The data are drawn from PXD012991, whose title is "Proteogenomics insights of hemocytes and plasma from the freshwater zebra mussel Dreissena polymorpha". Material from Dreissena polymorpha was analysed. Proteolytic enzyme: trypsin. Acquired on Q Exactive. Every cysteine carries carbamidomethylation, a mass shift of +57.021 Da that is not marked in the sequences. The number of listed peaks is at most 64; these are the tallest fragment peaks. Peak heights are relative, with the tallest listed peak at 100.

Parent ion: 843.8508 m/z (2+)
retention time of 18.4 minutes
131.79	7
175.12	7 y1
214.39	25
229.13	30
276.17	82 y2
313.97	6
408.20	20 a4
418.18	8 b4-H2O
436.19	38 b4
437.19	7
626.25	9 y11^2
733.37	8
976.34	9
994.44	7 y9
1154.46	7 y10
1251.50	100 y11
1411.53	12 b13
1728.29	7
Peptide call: SPNHPCGSGECIDTR - fairly confident, 90%
Modifications: only the fixed ones
Calculated monoisotopic mass: 1685.6886 Da
Precursor error: -0.9 ppm
Bond coverage: 5 of 14
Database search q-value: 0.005
Protein's organism: Dreissena polymorpha
Precursor neutral mass: 1685.687 Da